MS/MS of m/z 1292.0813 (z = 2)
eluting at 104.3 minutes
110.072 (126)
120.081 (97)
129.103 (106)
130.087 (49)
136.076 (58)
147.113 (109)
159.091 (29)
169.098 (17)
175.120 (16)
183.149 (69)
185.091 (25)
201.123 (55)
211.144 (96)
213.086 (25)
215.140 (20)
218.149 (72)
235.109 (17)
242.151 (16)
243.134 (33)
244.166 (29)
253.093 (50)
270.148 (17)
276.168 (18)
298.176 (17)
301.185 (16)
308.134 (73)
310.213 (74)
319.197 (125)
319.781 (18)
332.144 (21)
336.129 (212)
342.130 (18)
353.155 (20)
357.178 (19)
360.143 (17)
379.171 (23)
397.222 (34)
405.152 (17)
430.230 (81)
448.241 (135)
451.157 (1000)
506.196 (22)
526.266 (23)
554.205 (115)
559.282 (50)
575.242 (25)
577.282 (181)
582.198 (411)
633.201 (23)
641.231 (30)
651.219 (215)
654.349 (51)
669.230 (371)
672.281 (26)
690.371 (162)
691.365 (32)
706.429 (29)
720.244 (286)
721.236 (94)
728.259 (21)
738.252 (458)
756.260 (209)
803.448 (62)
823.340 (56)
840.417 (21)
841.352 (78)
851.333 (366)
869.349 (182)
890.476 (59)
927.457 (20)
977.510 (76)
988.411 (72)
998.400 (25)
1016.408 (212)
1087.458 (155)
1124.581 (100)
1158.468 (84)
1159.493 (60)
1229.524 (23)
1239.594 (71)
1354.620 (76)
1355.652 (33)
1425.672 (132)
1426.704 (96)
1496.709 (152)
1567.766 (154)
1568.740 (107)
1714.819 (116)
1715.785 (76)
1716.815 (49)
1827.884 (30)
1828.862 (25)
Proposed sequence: (-17.03)-QSHDMSSLFAAADDFSSLLEETAK
Match confidence: 0.99
Also possible: -
Formula: C111H167N27O42S
Backbone bonds with an ion: 21 of 23
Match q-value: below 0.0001
Residues whose order the peaks leave open: Q1-H3
Peaks accounted for:
| m/z | ion |
|---|---|
| 110.072 | H immonium |
| 120.081 | F immonium |
| 129.103 | y1-H2O |
| 130.087 | y1-NH3 |
| 147.113 | y1 |
| 201.123 | y2-NH3 |
| 215.140 | int. LE-CO |
| 218.149 | y2 |
| 235.109 | int. FS |
| 243.134 | int. LE |
| 253.093 | int. HD |
| 301.185 | y3-H2O |
| 308.134 | a3 |
| 319.197 | y3 |
| 336.129 | b3 |
| 342.130 | int. EET-H2O |
| 360.143 | int. EET |
| 430.230 | y4-H2O |
| 448.241 | y4 |
| 451.157 | b4 |
| 554.205 | a5 |
| 559.282 | y5-H2O |
| 577.282 | y5 |
| 582.198 | b5 |
| 641.231 | a6 |
| 651.219 | b6-H2O |
| 669.230 | b6 |
| 690.371 | y6 |
| 738.252 | b7-H2O |
| 756.260 | b7 |
| 803.448 | y7 |
| 841.352 | a8 |
| 851.333 | b8-H2O |
| 869.349 | b8 |
| 890.476 | y8 |
| 977.510 | y9 |
| 988.411 | a9 |
| 998.400 | b9-H2O |
| 1016.408 | b9 |
| 1087.458 | b10 |
| 1124.581 | y10 |
| 1158.468 | b11 |
| 1229.524 | b12 |
| 1239.594 | y11 |
| 1354.620 | y12 |
| 1425.672 | y13 |
| 1496.709 | y14 |
| 1567.766 | y15 |
| 1714.819 | y16 |
| 1827.884 | y17 |

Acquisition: Species sampled: Drosophila melanogaster. For digestion, trypsin was used. The peptide ions were fragmented by HCD; the mass spectrometer was Q Exactive.